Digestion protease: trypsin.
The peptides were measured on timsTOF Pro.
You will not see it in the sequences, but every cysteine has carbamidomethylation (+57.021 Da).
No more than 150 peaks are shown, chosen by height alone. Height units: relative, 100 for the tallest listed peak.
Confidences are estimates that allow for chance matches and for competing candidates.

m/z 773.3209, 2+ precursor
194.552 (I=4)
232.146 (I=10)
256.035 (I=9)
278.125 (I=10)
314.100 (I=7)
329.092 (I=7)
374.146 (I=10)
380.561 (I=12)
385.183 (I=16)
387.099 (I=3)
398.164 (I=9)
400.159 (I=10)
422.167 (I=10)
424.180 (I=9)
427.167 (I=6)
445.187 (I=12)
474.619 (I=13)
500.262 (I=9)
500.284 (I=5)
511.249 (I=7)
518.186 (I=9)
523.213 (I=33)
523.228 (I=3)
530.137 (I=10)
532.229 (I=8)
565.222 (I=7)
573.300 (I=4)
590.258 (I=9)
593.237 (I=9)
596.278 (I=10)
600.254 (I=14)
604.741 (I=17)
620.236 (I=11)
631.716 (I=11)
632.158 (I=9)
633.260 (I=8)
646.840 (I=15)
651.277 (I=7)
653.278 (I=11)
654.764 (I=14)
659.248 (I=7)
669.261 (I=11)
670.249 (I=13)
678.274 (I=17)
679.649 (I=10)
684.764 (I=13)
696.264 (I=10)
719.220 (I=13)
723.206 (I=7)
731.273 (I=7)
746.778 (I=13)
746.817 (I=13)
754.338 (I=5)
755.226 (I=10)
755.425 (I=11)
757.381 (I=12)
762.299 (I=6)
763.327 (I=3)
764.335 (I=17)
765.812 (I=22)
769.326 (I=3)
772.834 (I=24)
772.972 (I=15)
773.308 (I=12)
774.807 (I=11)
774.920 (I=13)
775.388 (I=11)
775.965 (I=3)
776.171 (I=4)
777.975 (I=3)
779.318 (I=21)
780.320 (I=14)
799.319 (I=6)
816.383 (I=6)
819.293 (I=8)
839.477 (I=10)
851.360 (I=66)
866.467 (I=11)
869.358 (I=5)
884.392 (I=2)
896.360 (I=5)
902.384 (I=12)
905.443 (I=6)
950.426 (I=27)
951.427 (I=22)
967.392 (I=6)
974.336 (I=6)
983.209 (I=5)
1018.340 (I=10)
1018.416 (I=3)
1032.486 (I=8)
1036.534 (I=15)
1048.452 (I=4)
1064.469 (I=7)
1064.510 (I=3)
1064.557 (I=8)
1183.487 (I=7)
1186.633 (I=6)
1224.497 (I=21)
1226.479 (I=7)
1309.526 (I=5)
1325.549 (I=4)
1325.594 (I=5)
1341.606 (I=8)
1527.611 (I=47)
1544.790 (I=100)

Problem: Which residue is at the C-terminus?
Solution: K, that is, lysine.

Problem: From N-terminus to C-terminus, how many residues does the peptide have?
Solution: Number of residues: 13.

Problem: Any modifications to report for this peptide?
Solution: No, nothing to report.

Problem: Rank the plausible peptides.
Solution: GYTCNVAEQTCDK (firm, 99%)

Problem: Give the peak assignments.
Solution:
422.167,y3
523.213,y4
651.277,y5
851.360,y7
950.426,y8
1064.469,y9
1224.497,y10
1325.549,y11
633.260,y5-H2O
654.764,y11-NH3^2
951.427,y8 isotope

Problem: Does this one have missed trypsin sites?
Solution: None present.